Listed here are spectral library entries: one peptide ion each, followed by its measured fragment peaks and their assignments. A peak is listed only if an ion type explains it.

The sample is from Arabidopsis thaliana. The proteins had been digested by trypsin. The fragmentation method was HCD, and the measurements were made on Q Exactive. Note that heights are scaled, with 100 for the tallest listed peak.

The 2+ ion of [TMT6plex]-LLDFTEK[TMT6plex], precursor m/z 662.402
120.0827	4	imm(F)
229.1242	2	int LD
230.1741	100	intact tag
315.2646	28	a1
343.2600	44	b1
376.2821	29	y1
428.3513	5	a2
456.3461	17	b2
505.3263	12	y2
571.3749	63	b3
606.3765	16	y3
653.4048	1	prec-H2O(2+)
690.4535	4	a4
691.4465	1	a4+i
718.4429	12	b4
735.4369	2	y4-H2O
753.4468	43	y4
791.4965	4	a5
819.4971	9	b5
868.4760	20	y5
869.4674	7	y5+i
920.5408	4	a6
948.5375	10	b6
981.5628	25	y6
Confidence: highly likely

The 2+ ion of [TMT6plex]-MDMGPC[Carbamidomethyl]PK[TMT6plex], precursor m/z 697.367
230.1738	100	intact tag
333.2239	6	a1
361.2184	8	b1
376.2844	11	y1
473.3363	34	y2
476.2453	31	b2
664.3135	14	b4
730.4285	8	y4
787.4469	10	y5
918.4946	10	y6
1033.5251	11	y7
Confidence: almost certain

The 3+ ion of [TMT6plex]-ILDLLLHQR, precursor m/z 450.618
110.0711	54	imm(H)
158.0906	16	y1-NH3
175.1182	68	y1
220.6212	48	y3(2+)
230.1698	86	intact tag
303.1783	55	y2
315.2595	26	a1
343.2531	39	b1
423.2097	26	y3-NH3
440.2328	100	y3
456.3379	24	b2
553.3167	82	y4
666.4057	38	y5
684.4479	100	b4
797.5389	23	b5
Confidence: almost certain

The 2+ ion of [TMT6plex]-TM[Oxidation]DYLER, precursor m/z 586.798
112.0877	6	imm(R-NH3)
136.0762	10	imm(Y)
158.0937	5	y1-NH3
175.1198	41	y1
230.1712	17	intact tag
287.1369	4	y2-NH3
303.2218	9	a1
331.2195	4	b1
529.2831	26	b3-CH4SO
554.7975	100	prec-CH4SO(2+)
563.2880	2	y4-NH3
580.3113	26	y4
593.2856	7	b3
692.3500	15	b4-CH4SO
695.3378	2	y5
756.3485	3	b4
778.3818	6	y6-CH4SO
805.4355	10	b5-CH4SO
934.4698	9	b6-CH4SO
Confidence: almost certain

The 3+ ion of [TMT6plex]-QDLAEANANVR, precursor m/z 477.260
112.0876	2	imm(R-NH3)
158.0929	6	y1-NH3
173.0932	4	int AE-CO
175.1196	16	y1
183.0770	1	int AE-H2O
186.0886	10	int AN
186.1250	3	int NV-CO
201.0886	5	int AE
214.1202	2	int NV
230.1714	11	intact tag
257.1634	3	y2-NH3
274.1881	5	y2
300.1317	1	int NAN
330.2356	2	a1
358.2297	12	b1
371.2060	4	y3-NH3
388.2324	9	y3
459.2682	15	y4
473.2574	100	b2
556.2866	5	y5-NH3
558.3484	6	a3
573.3123	25	y5
586.3416	44	b3
627.3270	5	y6-NH3
629.3853	5	a4
644.3503	23	y6
657.3790	36	b4
755.3856	5	y7-H2O
756.3720	5	y7-NH3
758.4332	4	a5
773.3912	15	y7
786.4244	16	b5
844.4260	5	y8
857.4658	2	b6
Confidence: highly likely